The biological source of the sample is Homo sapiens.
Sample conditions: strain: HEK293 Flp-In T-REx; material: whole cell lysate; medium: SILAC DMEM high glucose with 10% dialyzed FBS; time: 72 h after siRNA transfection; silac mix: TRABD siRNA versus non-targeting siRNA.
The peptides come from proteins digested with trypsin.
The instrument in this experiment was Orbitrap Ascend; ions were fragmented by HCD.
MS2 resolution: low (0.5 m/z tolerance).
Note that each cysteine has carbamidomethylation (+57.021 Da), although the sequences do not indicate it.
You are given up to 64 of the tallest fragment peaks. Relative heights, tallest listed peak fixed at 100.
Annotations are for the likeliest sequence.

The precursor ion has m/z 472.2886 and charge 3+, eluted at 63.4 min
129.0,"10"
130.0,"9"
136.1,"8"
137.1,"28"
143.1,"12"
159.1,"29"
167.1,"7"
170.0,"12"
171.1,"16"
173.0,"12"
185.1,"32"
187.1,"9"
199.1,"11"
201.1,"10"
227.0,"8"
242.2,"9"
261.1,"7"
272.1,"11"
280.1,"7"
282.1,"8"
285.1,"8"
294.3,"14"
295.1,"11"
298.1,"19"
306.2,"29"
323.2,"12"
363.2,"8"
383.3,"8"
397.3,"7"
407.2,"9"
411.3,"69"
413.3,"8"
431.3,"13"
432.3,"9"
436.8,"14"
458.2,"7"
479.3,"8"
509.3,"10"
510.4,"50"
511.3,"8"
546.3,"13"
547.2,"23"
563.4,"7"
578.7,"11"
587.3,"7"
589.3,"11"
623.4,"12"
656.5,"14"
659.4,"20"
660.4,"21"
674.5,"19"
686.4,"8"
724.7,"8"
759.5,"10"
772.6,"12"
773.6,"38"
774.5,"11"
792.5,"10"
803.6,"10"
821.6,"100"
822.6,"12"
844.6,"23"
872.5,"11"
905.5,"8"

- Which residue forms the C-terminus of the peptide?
  It is arginine (R).

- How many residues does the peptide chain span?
  Length: 12 residues.

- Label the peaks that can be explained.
  159.1 Imm-W, 167.1 y1-18, 173.0 b2, 185.1 y1, 272.1 b3, 280.1 y2-18, 298.1 y2, 363.2 y6(2+), 411.3 y3, 458.2 b4, 479.3 y8(2+), 510.4 y4, 511.3 y4+i, 563.4 y9-18(2+), 623.4 y5, 792.5 b7, 821.6 y7, 822.6 y7+i, 905.5 b8

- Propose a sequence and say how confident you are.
  DGVWK[Label:13C(6)15N(2)]PTLVILR[Label:13C(6)15N(4)]
How sure: 99%
Alternative assignments: none

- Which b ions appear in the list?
  b2, b3, b4, b7 and b8.

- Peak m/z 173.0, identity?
  The ion at m/z 173.0 is b2, corresponding to the first 2 residues (DG), charge 1+.

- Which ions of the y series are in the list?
  y1, y2, y3, y4, y5, y6, y7 and y8.